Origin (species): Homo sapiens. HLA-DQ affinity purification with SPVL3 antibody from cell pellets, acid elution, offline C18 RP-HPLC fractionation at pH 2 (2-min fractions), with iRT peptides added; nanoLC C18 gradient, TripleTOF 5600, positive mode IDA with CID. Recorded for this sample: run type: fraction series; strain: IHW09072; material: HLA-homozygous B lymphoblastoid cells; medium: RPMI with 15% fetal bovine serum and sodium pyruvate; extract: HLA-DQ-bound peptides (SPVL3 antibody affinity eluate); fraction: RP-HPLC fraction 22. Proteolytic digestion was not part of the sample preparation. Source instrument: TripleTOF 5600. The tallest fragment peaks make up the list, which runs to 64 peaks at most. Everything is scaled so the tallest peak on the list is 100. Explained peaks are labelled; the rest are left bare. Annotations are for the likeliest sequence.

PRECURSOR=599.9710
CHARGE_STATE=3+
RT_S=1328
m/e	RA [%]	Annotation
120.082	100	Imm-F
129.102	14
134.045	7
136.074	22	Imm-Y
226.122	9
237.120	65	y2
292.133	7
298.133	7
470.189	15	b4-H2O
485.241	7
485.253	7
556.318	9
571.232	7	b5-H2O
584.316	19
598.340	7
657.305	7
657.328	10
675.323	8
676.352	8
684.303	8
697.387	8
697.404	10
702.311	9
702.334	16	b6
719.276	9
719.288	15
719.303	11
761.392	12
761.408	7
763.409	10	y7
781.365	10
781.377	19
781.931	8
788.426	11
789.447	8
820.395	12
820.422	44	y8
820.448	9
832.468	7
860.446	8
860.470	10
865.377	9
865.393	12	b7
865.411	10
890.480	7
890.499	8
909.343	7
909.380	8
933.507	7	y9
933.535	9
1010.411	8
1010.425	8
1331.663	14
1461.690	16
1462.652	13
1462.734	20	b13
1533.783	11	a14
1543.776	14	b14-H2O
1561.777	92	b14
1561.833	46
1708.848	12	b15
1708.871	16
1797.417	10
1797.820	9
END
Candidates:
1. EDKDTLYIGAREAVFA (0.90)
Mods: none
Mass error: -1.8 ppm
Intensity explained: 46%
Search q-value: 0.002
From protein: Semaphorin-4D (SEMA4D, Q92854)
Taxon: Homo sapiens
Residues whose order the peaks leave open: E1-L6, A10-A13